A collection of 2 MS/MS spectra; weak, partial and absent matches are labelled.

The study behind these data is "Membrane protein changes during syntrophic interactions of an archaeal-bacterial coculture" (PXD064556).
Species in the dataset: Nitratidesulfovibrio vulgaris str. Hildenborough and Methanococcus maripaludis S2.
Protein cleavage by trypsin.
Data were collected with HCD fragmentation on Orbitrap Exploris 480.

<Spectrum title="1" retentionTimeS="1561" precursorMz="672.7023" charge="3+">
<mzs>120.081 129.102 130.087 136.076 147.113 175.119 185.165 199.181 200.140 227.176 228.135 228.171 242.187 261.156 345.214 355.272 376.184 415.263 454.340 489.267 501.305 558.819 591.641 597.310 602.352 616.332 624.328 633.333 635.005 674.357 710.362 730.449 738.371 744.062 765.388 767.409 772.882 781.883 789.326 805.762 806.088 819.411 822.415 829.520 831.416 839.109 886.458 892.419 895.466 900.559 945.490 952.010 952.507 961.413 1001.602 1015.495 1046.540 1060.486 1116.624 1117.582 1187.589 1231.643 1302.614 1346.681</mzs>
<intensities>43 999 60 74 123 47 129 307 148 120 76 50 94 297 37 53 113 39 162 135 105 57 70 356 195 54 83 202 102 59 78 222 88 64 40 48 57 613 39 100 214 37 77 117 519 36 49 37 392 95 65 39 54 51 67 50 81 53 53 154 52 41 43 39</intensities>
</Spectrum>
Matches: {"ILKVSEDDDTAVKIIN(+0.98)GGK": "uncertain, 50%", "ILKVSEDDDTAVKLIN(+0.98)GGK": "uncertain, 50%"}
Fragment matches for the first candidate: {"129.102": "y1-H2O", "781.883": "y15++", "831.416": "y16++", "895.466": "y17++", "597.310": "y17+++", "199.181": "a2", "261.156": "y3", "730.449": "y7", "602.352": "y6", "454.340": "b4", "489.267": "y5", "147.113": "y1", "227.176": "b2", "829.520": "y8", "376.184": "y4", "501.305": "y10++", "635.005": "y18+++", "900.559": "y9", "242.187": "int LK", "738.371": "y14++", "822.415": "y16-H2O++", "1001.602": "y10", "130.087": "y1-NH3", "772.882": "y15-H2O++", "558.819": "y11++", "616.332": "y12++", "952.507": "y18++ 13C", "355.272": "b3", "1116.624": "y11", "1187.589": "b11", "228.171": "int KV", "1015.495": "b9", "886.458": "y17-H2O++", "1346.681": "y13", "415.263": "y8++", "952.010": "y18++"}

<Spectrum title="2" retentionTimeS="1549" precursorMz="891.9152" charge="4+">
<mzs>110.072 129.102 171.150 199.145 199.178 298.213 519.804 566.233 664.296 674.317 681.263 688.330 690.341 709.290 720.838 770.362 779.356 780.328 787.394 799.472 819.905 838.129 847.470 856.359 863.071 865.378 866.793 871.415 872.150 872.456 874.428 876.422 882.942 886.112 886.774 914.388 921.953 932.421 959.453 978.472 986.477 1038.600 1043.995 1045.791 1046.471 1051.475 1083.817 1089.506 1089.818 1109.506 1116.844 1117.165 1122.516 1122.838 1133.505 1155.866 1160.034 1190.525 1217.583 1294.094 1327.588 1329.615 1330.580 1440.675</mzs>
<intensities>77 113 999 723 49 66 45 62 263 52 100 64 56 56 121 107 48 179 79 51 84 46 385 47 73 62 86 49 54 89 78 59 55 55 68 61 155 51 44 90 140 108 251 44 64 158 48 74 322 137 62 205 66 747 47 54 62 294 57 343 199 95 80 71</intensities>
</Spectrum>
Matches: {"VVVN(+0.98)GNADHAPGNTMDEGFVVIHGSSGDVTGHSMR": "favoured, 75%", "VVVNGN(+0.98)ADHAPGNTMDEGFVVIHGSSGDVTGHSMR": "outside chance, 15%"}
Fragment matches for the first candidate: {"171.150": "a2", "1122.838": "y33+++", "199.145": "b2", "1294.094": "y25++", "1089.818": "y32+++", "1190.525": "y12", "664.296": "y13++", "1043.995": "y20++", "1327.588": "y13", "1051.475": "y31+++", "921.953": "y18++", "986.477": "y19++", "1109.506": "y21++", "720.838": "y14++", "770.362": "b8", "1329.615": "y26++", "978.472": "b10", "819.905": "y16++", "787.394": "y7", "110.072": "H immonium", "863.071": "y25+++", "1440.675": "y14", "298.213": "b3", "1046.471": "y10", "688.330": "y6", "1160.034": "y22++", "1155.866": "y34+++", "674.317": "b14++", "932.421": "y27+++", "1133.505": "y11", "959.453": "y9"}